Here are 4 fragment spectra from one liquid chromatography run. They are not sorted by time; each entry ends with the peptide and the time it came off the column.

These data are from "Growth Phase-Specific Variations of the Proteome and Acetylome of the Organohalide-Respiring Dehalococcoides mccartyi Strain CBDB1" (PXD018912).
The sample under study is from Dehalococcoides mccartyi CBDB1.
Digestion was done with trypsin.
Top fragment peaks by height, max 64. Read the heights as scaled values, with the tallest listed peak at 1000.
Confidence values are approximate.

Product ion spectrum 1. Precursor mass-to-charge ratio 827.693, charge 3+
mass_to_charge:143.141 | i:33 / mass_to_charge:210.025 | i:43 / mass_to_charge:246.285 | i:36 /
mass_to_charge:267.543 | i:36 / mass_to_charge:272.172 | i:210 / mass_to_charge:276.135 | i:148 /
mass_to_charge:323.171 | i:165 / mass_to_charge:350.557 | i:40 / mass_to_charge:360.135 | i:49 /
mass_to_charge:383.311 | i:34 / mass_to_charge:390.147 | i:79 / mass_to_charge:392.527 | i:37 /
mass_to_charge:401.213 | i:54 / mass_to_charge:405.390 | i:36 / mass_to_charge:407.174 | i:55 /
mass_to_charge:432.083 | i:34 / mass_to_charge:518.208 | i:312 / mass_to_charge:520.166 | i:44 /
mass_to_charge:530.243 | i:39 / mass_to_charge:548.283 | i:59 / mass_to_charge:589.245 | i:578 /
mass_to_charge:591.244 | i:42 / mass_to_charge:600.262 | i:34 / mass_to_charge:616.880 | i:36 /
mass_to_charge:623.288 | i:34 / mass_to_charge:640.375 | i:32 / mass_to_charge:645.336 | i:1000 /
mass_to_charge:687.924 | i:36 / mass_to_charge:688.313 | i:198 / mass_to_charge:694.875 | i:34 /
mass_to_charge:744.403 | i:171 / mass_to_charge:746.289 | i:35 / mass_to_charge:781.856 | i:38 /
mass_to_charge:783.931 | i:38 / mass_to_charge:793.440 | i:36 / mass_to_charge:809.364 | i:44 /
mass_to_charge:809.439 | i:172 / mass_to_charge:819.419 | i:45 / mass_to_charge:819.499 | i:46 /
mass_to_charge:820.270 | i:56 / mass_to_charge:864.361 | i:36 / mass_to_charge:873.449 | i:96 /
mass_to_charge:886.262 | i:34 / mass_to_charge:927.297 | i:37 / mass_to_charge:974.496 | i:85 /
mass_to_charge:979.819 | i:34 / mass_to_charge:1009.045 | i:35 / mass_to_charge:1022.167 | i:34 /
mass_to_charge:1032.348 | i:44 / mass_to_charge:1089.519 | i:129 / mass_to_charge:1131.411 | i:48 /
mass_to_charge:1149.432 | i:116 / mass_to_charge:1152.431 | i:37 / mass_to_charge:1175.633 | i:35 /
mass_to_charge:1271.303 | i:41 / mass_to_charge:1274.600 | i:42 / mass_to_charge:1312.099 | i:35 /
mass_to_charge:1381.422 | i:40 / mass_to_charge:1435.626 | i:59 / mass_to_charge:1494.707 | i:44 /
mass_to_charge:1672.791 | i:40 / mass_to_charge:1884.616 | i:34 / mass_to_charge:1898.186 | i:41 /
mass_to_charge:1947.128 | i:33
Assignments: y2 +PR at 272.172 | y3 +E at 401.213 | y4 +F at 548.283 | y5 +P at 645.336 | y5++ at 323.171 | y6 +V at 744.403 | y7 +E at 873.449 | y8 +T at 974.496 | y9 +D at 1089.519 | y11 +GQ at 1274.600 | y13++ +QC[Carbamidomethyl] at 781.856 | b3 +[Gln->pyro-Glu]-QMF at 390.147 | b4 +Q at 518.208 | b5 +A at 589.245 | b6 +V at 688.313 | internal FQ at 276.135 | internal C[Carbamidomethyl]AQ at 360.135 | internal MFQ at 407.174 | internal C[Carbamidomethyl]AQC[Carbamidomethyl] at 520.166
Best match: [Gln->pyro-Glu]-QMFQAVC[Carbamidomethyl]AQC[Carbamidomethyl]GQDTEVPFEPR
Certainty: confident, 99%
Retention time: 89.7 min

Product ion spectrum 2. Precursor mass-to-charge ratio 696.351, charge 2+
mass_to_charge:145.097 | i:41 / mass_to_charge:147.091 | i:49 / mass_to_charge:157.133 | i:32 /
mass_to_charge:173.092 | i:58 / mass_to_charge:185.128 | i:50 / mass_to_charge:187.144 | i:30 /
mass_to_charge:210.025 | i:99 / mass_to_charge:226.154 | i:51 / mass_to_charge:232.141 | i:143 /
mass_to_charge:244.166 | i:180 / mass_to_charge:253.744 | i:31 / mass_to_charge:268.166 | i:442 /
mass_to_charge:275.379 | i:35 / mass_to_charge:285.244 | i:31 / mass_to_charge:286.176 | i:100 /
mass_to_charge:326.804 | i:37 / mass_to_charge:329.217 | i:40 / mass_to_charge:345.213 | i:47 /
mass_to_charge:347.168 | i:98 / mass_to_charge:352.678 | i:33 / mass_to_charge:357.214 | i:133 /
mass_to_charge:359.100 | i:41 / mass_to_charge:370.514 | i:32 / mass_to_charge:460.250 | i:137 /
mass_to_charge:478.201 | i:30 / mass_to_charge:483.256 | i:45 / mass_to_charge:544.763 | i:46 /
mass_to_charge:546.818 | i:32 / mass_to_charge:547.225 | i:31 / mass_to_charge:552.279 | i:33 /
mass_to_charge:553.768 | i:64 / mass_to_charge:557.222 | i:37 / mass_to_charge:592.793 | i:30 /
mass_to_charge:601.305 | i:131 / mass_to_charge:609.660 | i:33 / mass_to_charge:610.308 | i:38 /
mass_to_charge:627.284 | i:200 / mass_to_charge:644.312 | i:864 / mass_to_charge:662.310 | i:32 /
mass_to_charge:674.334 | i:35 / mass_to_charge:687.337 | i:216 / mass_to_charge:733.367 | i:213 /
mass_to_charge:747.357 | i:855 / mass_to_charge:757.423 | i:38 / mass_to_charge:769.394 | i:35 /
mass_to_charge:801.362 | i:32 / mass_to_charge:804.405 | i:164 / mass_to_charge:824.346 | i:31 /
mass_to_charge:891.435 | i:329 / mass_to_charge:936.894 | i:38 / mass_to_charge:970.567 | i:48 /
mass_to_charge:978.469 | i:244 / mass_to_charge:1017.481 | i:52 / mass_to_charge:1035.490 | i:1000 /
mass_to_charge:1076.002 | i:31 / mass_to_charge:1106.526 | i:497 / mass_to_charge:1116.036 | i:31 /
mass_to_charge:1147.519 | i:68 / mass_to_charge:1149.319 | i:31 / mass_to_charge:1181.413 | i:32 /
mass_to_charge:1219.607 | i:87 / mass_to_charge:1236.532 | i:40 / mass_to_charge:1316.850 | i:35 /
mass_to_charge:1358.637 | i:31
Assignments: y2 +GR at 232.141 | y3 +D at 347.168 | y4 +I at 460.250 | y6 +C[Carbamidomethyl]I at 733.367 | y7 +A at 804.405 | y8 +S at 891.435 | y9 +S at 978.469 | y10 +G at 1035.490 | y11 +A at 1106.526 | y11++ at 553.768 | y12 +L at 1219.607 | y12++ at 610.308 | b2 +AT at 173.092 | b3 +L at 286.176 | b4 +A at 357.214 | y10-H2O at 1017.481 | y11-H2O++ at 544.763 | y12-H2O++ at 601.305 | b3-H2O at 268.166 | b6-H2O at 483.256 | b9-H2O at 801.362 | a2 at 145.097 | a4 at 329.217 | internal LA-CO at 157.133 | internal LA at 185.128
Best match: ATLAGSSAC[Carbamidomethyl]IIDGR
Certainty: confident, 99%
Retention time: 49.9 min

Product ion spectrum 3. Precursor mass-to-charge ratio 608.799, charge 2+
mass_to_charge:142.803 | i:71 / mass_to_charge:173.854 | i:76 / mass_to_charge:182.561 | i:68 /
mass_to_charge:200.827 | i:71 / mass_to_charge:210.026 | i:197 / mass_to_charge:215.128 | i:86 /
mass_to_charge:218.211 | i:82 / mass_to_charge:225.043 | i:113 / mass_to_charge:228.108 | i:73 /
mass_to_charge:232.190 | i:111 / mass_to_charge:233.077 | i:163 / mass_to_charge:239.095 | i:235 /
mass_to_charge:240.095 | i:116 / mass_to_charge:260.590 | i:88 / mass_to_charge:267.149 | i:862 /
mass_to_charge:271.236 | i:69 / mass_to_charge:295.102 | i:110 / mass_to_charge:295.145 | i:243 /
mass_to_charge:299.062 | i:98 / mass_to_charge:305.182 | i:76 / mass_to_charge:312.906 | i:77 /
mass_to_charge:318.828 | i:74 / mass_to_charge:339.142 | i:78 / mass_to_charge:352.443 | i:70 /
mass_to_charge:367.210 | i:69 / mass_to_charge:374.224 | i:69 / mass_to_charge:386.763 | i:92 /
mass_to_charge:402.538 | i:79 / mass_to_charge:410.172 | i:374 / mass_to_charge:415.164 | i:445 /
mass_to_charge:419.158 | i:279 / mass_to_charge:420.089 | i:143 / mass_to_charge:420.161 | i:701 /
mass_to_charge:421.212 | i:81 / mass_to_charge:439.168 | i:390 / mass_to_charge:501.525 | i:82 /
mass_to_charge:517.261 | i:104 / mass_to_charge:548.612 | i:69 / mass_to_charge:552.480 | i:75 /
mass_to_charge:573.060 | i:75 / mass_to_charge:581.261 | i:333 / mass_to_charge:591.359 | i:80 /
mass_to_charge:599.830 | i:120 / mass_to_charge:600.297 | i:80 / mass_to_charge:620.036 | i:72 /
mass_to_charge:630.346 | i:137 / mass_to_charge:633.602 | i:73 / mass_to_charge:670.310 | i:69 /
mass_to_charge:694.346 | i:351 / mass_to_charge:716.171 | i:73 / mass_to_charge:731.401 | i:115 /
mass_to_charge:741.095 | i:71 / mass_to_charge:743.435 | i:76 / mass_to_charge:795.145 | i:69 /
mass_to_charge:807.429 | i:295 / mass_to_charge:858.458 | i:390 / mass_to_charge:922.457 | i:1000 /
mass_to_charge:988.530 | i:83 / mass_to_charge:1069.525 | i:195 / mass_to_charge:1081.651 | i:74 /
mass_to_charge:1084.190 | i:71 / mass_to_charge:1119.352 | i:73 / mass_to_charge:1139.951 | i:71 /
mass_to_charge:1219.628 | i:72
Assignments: y3 +SAK at 305.182 | y5 +EM[Oxidation] at 581.261 | y6 +L at 694.346 | y7 +L at 807.429 | y8 +D at 922.457 | y9 +F at 1069.525 | b2 +FF at 295.145 | b3 +D at 410.172 | y5-CH4SO at 517.261 | y6-CH4SO at 630.346 | y7-CH4SO at 743.435 | y8-CH4SO at 858.458 | a2 at 267.149
Best match: FFDLLEM[Oxidation]SAK
Certainty: confident, 99%
Retention time: 79.7 min

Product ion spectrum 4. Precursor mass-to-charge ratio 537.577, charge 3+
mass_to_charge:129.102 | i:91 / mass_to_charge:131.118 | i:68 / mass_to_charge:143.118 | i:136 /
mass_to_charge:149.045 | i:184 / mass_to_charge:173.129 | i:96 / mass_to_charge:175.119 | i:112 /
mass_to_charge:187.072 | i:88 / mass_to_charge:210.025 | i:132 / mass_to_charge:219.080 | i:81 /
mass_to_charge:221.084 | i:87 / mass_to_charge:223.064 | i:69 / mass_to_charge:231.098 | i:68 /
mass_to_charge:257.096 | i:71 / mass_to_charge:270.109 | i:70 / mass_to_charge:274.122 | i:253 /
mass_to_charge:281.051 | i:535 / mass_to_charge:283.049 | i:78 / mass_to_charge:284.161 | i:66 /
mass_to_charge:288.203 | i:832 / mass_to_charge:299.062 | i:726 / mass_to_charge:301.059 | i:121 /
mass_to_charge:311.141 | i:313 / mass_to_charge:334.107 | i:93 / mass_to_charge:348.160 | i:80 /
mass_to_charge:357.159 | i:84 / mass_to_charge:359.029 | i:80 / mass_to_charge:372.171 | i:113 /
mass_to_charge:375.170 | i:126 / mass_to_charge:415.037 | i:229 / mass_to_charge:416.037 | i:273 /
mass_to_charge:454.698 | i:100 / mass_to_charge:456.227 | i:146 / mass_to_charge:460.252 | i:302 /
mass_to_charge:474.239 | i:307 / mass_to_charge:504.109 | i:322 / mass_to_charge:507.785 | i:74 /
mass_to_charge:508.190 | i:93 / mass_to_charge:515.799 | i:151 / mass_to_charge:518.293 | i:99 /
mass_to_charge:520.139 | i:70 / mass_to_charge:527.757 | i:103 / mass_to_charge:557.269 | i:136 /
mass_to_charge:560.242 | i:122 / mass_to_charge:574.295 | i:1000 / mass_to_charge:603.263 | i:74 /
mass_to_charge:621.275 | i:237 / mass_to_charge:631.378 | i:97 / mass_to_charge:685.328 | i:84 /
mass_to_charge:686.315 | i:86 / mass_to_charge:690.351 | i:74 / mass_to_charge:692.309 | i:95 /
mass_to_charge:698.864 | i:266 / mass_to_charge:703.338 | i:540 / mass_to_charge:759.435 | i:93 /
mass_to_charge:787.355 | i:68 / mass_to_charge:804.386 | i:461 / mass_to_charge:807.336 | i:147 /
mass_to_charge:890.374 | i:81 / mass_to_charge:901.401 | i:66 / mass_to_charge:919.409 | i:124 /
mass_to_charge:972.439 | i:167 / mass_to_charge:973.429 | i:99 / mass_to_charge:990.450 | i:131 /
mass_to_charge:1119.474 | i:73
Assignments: y1 +R at 175.119 | y2 +L at 288.203 | y4 +GD at 460.252 | y5 +N at 574.295 | y6 +E at 703.338 | y7 +T at 804.386 | y8 +D at 919.409 | y9 +A at 990.450 | b2 +IC[Carbamidomethyl] at 274.122 | b3 +T at 375.170 | b4 +V at 474.239 | b5 +M[Oxidation] at 621.275 | b6 +A at 692.309 | b7 +D at 807.336 | y5-NH3 at 557.269 | y6-H2O at 685.328 | y6-NH3 at 686.315 | y7-NH3 at 787.355 | y8-H2O at 901.401 | y9-H2O at 972.439 | y9-NH3 at 973.429 | y10-H2O at 1119.474 | y10-H2O++ at 560.242 | b3-H2O at 357.159 | b4-H2O at 456.227 | b5-H2O at 603.263 | b8-H2O at 890.374 | internal AD at 187.072 | internal M[Oxidation]A at 219.080 | internal TE at 231.098 | internal M[Oxidation]AD at 334.107 | internal TVM[Oxidation] at 348.160 | internal C[Carbamidomethyl]TVM[Oxidation] at 508.190
Best match: IC[Carbamidomethyl]TVM[Oxidation]ADTENGDLR
Certainty: confident, 99%
Retention time: 38.4 min